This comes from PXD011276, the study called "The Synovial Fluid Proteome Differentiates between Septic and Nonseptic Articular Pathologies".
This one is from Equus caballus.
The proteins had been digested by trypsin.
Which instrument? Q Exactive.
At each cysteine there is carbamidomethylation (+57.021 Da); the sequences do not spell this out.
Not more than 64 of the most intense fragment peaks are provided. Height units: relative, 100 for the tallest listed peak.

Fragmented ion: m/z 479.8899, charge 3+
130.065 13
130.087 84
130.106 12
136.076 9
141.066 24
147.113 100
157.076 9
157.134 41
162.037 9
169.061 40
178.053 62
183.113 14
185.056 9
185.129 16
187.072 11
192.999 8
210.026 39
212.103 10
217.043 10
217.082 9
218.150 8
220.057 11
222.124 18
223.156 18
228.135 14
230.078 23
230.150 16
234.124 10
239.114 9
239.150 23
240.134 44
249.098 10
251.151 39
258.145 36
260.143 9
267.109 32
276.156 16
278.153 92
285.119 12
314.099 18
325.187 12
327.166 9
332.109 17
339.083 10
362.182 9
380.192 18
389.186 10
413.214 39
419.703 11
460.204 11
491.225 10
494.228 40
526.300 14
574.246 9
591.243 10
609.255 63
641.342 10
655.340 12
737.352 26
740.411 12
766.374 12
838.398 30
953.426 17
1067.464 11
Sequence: EGALNDTKDSEMK 99%
Modifications: none; Theoretical neutral mass: 1436.6453 Da; Precursor error: +1.8 ppm; Cleavages seen: 9 of 12; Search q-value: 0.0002; Source protein: Clusterin (CLU, Q29482); Organism: Equus caballus; Neutral mass: 1436.648 Da; Stretches of unproven order: E1-G2, A3-L4, S10-E11
Annotated peaks: 147.113 (y1); 278.153 (y2); 130.087 (y1-NH3); 609.255 (y5); 494.228 (y4); 169.061 (b2-H2O); 838.398 (y7); 737.352 (y6); 314.099 (internal DSE-H2O); 332.109 (internal DSE); 953.426 (y8); 187.072 (b2); 460.204 (internal DTKD); 1067.464 (y9); 419.703 (y7 2+); 591.243 (y5-H2O); 389.186 (y3-H2O); 260.143 (y2-H2O)